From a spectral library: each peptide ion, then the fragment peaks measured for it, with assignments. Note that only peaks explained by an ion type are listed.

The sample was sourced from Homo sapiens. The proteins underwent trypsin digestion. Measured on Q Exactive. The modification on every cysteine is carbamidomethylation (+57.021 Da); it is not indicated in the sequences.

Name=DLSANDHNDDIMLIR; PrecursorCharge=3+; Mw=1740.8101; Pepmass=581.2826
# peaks
- 201.1256 / 999 = a2
- 175.1210 / 215 = y1
- 989.5142 / 201 = y8
- 645.4171 / 186 = y5
- 159.0779 / 180 = internal-SA
- 229.1208 / 154 = b2
- 532.3348 / 123 = y4
- 757.3674 / 120 = y13++
- 563.7878 / 105 = y9++
- 875.4783 / 104 = y7
- 401.2916 / 95 = y3
- 858.4406 / 92 = y7-NH3
- 760.4464 / 84 = y6
- 748.8582 / 83 = y13-NH3++
- 678.3269 / 79 = y11++
- 288.2060 / 71 = y2
- 669.8248 / 70 = y11-NH3++
- 713.8480 / 66 = y12++
- 253.0960 / 60 = internal-DH
- 621.3021 / 48 = y10++
- 225.0983 / 45 = internal-DH-CO
- 482.1657 / 44 = internal-DHND
- 158.0940 / 42 = y1-NH3
Estimated confidence: 0.99